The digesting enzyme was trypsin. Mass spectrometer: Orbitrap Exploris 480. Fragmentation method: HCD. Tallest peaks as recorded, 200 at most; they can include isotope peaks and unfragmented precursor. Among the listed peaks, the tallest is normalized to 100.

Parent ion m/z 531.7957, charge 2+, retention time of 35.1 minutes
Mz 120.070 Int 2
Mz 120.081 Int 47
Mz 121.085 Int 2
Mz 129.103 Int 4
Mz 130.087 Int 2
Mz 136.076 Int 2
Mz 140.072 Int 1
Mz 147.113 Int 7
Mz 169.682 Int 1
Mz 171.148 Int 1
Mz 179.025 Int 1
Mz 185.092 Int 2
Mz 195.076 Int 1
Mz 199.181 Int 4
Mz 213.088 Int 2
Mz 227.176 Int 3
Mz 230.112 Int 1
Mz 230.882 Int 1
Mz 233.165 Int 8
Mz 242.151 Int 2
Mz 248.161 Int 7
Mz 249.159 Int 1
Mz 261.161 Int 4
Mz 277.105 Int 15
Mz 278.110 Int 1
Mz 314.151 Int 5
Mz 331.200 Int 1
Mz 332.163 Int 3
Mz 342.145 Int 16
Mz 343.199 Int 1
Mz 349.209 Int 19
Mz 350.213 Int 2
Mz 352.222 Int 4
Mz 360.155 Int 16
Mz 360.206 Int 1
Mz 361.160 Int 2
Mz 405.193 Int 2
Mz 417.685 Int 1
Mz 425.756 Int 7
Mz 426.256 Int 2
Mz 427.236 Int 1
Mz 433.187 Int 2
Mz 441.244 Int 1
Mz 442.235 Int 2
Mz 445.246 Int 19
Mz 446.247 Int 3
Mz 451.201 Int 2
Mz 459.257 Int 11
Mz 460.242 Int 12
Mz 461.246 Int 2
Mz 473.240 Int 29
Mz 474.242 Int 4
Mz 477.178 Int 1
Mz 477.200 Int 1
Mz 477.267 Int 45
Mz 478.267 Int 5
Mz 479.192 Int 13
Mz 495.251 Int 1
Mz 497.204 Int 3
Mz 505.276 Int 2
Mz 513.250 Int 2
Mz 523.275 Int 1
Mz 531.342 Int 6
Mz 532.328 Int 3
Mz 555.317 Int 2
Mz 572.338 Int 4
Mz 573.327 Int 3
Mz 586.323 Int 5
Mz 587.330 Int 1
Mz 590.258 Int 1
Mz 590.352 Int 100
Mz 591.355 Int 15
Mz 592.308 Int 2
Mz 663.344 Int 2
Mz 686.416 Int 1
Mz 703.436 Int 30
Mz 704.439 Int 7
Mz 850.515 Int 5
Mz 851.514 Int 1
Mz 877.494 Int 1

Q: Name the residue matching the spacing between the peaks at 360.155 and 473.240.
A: Observed 113.085, residue mass 113.084, matched to leucine or isoleucine (L/I).

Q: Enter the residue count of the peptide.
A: Its length is 9 residues.

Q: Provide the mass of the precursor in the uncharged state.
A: The calculation (m/z − 1.00728) × 2 returns 1061.577 Da.

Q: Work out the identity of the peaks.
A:
ion	m/z
y1 +K	147.11
y2 +T	248.16
y3 +T	349.21
y4 +Q	477.27
y5 +L	590.35
y6 +L	703.44
y6^2	352.22
y7^2 +F	425.76
b2 +[Gln->pyro-Glu]-QT	213.09
b3 +F	360.16
b4 +L	473.24
b5 +L	586.32
y1-H2O	129.10
y1-NH3	130.09
y3-H2O	331.20
y4-H2O	459.26
y4-NH3	460.24
y5-H2O	572.34
y5-NH3	573.33
y6-NH3	686.42
b2-H2O	195.08
b3-H2O	342.15
a2	185.09
a3	332.16
a4	445.25
internal LL-CO	199.18
internal LL	227.18
internal QT	230.11
internal FL-CO	233.17
internal LQ	242.15
internal FL	261.16
internal LQT	343.20
immonium F	120.08
immonium F M+1	121.09
y3 M+1	350.21
b3 M+1	361.16
y7^2 M+1	426.26
a4 M+1	446.25
y4-NH3 M+1	461.25
b4 M+1	474.24
y4 M+1	478.27
b5 M+1	587.33
y5 M+1	591.36
y6 M+1	704.44

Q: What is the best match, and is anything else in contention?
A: [Gln->pyro-Glu]-QTFLLQTTK (99%)

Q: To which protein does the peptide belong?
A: Metastasis-associated protein MTA2 (Mta2, Q9R190), residues 452 to 460.

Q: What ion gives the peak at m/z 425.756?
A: The peak at m/z 425.756 is y7^2: the last 7 residues (FLLQTTK), charge 2+.

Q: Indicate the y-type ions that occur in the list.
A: y1, y2, y3, y4, y5, y6 and y7.

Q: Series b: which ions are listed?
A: b2, b3, b4 and b5.